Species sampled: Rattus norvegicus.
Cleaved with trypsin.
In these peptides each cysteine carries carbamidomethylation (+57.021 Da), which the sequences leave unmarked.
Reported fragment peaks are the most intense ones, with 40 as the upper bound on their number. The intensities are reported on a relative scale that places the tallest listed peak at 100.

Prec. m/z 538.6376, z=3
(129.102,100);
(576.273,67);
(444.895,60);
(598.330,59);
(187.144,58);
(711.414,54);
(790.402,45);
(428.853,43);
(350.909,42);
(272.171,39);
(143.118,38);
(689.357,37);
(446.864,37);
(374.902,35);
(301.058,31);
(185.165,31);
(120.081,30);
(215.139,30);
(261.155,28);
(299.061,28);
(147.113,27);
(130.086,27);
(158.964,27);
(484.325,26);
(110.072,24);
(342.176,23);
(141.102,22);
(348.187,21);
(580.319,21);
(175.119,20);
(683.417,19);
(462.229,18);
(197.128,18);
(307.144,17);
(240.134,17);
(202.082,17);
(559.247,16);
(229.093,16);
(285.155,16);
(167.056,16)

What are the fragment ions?
147.113 y1 +K
261.155 y2 +N
348.187 y3 +S
462.229 y4 +N
576.273 y5 +N
689.357 y6 +L
790.402 y7 +T
598.330 b6
711.414 b7 +I
129.102 y1-H2O
130.086 y1-NH3
559.247 y5-NH3
240.134 b2-NH3
120.081 b2-H2O++
580.319 b6-H2O
683.417 a7
285.155 int. NGI
342.176 int. LNN

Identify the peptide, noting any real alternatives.
1) KQNGIGILTLNNSNK | very high